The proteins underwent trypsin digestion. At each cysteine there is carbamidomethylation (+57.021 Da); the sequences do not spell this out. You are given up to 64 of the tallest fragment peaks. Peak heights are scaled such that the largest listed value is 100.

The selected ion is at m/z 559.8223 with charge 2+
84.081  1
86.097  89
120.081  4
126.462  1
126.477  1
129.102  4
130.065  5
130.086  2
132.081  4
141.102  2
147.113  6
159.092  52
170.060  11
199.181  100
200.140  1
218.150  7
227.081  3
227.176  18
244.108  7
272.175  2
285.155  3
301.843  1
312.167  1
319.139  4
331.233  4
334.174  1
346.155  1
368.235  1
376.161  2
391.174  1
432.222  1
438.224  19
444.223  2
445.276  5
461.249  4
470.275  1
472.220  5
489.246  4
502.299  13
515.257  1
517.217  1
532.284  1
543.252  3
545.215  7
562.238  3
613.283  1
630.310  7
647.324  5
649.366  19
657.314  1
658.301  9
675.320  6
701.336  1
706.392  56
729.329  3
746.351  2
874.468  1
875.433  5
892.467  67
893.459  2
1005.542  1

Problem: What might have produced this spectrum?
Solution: LIWGFGNIAK [high]

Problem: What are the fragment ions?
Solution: 84.081 imm. K-NH3 | 86.097 imm. L/I | 120.081 imm. F | 129.102 y1-H2O | 130.086 y1-NH3 | 147.113 y1 | 159.092 imm. W | 199.181 a2 | 200.140 y2-H2O | 218.150 y2 | 227.176 b2 | 244.108 internal-WG | 285.155 internal-GNI | 319.139 internal-FGN | 331.233 y3 | 376.161 internal-GFGN | 391.174 internal-WGF | 432.222 internal-FGNI | 438.224 y8-NH3^2 | 445.276 y4 | 470.275 b4 | 502.299 y5 | 649.366 y6 | 706.392 y7 | 875.433 y8-NH3 | 892.467 y8 | 1005.542 y9

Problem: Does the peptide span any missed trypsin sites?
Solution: No site was missed.

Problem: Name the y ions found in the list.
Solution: y1, y2, y3, y4, y5, y6, y7, y8 and y9.

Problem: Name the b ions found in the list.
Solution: b2 and b4.